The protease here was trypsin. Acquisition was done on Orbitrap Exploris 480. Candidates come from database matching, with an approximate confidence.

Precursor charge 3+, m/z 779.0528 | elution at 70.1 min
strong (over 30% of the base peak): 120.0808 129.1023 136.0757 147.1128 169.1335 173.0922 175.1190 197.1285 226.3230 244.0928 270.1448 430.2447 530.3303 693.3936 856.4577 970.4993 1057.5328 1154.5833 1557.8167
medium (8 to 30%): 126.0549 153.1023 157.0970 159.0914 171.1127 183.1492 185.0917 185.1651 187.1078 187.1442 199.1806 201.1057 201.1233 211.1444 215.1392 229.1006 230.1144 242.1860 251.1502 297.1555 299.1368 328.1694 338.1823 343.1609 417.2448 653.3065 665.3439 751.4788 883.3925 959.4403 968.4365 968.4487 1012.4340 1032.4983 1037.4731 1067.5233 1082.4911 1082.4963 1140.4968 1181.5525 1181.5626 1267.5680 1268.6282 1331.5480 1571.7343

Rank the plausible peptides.
1) VPMVSLHSTDNPSNYYILER	99%

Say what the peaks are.
136.0757 imm Y, 169.1335 a2, 175.1190 y1, 197.1285 b2, 299.1368 NPS internal, 328.1694 b3, 338.1823 SLH internal, 417.2448 y3, 530.3303 y4, 665.3439 PMVSLH internal, 693.3936 y5, 856.4577 y6, 970.4993 y7, 1057.5328 y8, 1067.5233 b10, 1154.5833 y9, 1181.5626 b11, 1268.6282 y10, 1571.7343 y13

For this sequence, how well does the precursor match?
The mass error is +2.2 ppm, as the calculated m/z is 779.0511.